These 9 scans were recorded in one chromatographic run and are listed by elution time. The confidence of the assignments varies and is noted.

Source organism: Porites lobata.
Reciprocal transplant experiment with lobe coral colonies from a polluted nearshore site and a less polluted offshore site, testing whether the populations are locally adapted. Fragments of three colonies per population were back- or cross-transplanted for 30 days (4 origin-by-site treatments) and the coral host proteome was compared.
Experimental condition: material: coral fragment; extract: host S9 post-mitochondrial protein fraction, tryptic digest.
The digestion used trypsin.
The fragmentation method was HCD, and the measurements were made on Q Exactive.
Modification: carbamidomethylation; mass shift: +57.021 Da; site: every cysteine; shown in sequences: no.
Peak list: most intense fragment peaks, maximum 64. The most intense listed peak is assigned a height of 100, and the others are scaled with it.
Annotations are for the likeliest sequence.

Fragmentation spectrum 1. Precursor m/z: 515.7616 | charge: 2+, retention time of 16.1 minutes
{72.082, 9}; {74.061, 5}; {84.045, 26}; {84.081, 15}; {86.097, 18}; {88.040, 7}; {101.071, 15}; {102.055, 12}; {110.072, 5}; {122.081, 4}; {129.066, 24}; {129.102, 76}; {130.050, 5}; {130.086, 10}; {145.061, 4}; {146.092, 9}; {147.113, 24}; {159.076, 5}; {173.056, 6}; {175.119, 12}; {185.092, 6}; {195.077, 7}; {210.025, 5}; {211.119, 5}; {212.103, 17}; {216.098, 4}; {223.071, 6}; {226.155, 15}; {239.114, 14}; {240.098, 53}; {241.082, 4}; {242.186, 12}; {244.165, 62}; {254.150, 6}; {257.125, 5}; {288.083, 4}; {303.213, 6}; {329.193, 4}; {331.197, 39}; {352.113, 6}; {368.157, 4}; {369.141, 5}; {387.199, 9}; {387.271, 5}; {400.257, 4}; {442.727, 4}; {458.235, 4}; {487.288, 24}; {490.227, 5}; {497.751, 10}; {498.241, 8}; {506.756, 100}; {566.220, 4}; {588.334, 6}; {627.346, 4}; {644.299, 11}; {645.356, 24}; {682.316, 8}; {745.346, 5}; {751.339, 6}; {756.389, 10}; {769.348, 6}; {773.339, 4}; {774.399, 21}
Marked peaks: none
ID: unidentified

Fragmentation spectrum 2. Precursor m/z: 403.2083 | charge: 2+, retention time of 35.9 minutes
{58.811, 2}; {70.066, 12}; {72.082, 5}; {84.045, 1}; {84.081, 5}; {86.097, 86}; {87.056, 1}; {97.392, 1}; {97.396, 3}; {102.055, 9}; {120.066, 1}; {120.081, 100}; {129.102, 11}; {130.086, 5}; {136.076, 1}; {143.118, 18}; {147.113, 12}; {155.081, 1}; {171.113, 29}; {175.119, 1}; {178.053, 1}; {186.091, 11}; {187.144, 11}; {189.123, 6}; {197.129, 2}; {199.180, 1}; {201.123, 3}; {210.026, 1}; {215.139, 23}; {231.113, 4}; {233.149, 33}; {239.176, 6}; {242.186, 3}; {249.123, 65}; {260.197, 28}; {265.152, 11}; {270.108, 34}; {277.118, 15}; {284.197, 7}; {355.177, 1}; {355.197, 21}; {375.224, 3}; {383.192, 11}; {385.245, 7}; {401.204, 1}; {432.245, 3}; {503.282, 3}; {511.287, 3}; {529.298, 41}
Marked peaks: 147.113 [y1] | 260.197 [y2] | 375.224 [y3] | 432.245 [y4] | 529.298 [y5] | 265.152 [y5^2+] | 277.118 [b2] | 129.102 [y1-H2O] | 130.086 [y1-NH3] | 242.186 [y2-H2O] | 511.287 [y5-H2O] | 249.123 [a2] | 155.081 [int. PG] | 270.108 [int. PGD] | 383.192 [int. PGDI] | 70.066 [imm P] | 84.045 [imm E-H2O] | 84.081 [imm K-NH3] | 86.097 [imm L/I] | 102.055 [imm E] | 120.081 [imm F]
ID: FEPGDIK 85%

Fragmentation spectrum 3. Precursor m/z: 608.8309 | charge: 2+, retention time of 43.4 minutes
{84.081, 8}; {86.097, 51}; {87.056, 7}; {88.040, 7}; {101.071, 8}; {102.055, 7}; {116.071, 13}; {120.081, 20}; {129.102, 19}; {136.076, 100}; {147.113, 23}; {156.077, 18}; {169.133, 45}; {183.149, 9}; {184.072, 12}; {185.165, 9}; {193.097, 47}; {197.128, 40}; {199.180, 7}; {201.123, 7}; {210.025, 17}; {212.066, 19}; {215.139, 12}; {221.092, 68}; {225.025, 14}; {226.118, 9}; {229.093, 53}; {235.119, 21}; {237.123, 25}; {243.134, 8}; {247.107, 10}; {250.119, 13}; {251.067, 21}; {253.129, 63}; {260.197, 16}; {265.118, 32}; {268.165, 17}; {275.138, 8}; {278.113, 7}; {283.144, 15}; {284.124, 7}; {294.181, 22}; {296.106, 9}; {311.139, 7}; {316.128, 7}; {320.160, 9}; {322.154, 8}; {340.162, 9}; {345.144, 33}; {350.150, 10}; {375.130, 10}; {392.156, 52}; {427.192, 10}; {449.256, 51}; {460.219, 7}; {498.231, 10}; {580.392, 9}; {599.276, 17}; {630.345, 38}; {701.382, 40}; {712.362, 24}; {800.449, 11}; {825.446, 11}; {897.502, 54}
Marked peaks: 147.113 [y1] | 630.345 [y6] | 701.382 [y7] | 800.449 [y8] | 897.502 [y9] | 449.256 [y9^2+] | 221.092 [b2] | 320.160 [b3] | 129.102 [y1-H2O] | 193.097 [a2] | 268.165 [int. PVA] | 84.081 [imm K-NH3] | 102.055 [imm E] | 136.076 [imm Y]
ID: GYVPVAPVGTEK 85%

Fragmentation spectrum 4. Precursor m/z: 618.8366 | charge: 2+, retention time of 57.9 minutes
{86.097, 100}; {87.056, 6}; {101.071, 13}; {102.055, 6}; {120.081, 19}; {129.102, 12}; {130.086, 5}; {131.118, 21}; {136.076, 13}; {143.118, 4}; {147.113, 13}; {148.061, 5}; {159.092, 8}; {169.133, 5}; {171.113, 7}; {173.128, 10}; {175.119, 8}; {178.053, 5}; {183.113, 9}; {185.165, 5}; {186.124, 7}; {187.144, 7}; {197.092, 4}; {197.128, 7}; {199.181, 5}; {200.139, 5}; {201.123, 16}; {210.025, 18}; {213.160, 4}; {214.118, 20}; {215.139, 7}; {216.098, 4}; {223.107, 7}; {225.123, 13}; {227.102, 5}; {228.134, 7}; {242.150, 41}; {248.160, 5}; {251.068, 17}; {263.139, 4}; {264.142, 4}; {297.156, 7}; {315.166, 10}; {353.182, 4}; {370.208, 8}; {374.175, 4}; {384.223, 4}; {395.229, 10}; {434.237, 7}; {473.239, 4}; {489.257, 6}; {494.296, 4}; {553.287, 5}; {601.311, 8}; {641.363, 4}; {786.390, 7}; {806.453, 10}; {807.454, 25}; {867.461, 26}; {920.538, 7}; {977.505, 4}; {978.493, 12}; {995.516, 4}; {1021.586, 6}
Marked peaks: 147.113 [y1] | 248.160 [y2] | 395.229 [y3] | 494.296 [y4] | 641.363 [y5] | 867.461 [y7] | 434.237 [y7^2+] | 995.516 [y8] | 242.150 [b2] | 370.208 [b3] | 129.102 [y1-H2O] | 130.086 [y1-NH3] | 977.505 [y8-H2O] | 978.493 [y8-NH3] | 489.257 [y8-H2O^2+] | 553.287 [y9-H2O^2+] | 225.123 [b2-NH3] | 353.182 [b3-NH3] | 227.102 [int. PE] | 473.239 [int. PEFV] | 86.097 [imm L/I] | 101.071 [imm Q] | 102.055 [imm E] | 120.081 [imm F]
ID: LQQPEFVFTK 98%

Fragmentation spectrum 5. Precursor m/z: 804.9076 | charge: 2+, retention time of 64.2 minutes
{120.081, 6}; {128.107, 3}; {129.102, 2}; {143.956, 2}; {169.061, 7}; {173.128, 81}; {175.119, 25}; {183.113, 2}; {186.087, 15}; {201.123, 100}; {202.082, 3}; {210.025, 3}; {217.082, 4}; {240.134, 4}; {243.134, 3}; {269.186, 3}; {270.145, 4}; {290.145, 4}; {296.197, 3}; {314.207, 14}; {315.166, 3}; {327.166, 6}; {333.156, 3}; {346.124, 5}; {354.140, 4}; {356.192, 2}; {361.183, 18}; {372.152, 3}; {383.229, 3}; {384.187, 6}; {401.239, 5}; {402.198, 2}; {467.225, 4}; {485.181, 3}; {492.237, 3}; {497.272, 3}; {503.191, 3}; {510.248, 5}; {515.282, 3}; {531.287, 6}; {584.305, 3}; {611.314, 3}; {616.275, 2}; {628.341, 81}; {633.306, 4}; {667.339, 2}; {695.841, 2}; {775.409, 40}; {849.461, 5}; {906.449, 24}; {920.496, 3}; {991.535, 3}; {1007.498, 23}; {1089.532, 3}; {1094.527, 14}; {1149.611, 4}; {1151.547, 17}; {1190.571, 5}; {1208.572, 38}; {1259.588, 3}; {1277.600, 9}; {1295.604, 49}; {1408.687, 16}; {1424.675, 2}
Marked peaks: none
ID: no reliable match
Part of the spectrum fits: GQFSTDELVEEVEK (2+), giving 186.087 [b2] | 333.156 [b3] | 633.306 [y5] | 1089.532 [y9] | 1190.571 [y10] | 1424.675 [y12]

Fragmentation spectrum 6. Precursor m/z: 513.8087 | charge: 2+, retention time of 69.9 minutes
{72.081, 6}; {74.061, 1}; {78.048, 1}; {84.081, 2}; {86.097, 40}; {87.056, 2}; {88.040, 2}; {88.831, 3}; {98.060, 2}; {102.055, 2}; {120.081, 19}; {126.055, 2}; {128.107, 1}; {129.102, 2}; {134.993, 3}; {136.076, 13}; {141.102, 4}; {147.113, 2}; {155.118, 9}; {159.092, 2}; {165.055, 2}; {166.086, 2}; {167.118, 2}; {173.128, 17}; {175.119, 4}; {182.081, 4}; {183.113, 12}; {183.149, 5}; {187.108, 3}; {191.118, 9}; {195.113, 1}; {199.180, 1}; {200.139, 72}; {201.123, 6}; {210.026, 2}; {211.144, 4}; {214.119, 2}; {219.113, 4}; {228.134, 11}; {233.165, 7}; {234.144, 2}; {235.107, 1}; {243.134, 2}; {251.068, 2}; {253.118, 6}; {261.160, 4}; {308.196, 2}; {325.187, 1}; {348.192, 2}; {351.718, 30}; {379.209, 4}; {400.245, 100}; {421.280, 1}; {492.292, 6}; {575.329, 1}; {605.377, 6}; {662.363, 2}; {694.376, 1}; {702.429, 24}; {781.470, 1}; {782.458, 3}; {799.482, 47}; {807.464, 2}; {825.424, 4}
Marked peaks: 175.119 [y1] | 379.209 [y3] | 492.292 [y4] | 605.377 [y5] | 702.429 [y6] | 351.718 [y6^2+] | 799.482 [y7] | 400.245 [y7^2+] | 228.134 [b2] | 325.187 [b3] | 782.458 [y7-NH3] | 87.056 [a1] | 200.139 [a2] | 167.118 [int. PP-CO] | 183.149 [int. IP-CO] | 195.113 [int. PP] | 211.144 [int. IP] | 308.196 [int. IPP] | 421.280 [int. IPPL] | 86.097 [imm L/I] | 120.081 [imm F]
ID: NIPPLLGFR 95%

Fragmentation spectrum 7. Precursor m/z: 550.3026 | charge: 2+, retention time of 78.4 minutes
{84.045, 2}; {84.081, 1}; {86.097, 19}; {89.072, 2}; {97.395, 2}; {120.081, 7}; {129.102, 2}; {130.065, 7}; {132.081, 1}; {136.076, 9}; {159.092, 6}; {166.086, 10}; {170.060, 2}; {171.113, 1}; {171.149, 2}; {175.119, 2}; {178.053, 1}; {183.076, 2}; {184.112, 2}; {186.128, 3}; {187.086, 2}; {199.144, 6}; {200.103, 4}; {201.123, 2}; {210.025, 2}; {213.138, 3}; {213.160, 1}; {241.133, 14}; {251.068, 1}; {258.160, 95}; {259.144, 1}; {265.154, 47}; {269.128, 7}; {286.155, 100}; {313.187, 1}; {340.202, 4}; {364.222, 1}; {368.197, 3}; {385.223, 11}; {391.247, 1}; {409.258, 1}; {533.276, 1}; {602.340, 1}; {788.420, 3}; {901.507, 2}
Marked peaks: none
ID: no reliable match

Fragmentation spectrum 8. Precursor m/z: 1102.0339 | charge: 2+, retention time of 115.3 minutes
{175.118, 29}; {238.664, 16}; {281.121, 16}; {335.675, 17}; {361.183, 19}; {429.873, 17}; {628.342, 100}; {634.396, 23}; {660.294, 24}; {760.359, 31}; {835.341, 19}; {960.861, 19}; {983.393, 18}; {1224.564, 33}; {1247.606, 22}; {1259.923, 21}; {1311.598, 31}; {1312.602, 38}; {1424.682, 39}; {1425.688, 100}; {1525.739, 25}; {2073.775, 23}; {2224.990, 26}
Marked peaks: none
ID: none found

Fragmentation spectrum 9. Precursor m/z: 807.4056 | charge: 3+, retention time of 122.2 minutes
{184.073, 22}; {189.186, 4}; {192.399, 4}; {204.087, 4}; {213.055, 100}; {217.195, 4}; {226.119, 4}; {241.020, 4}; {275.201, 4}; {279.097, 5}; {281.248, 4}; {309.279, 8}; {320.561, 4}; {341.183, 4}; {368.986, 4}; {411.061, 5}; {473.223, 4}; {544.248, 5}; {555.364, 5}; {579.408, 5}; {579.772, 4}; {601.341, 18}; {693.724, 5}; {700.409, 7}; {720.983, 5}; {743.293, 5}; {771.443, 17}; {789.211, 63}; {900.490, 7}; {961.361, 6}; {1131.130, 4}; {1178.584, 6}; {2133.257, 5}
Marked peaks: none
ID: unidentified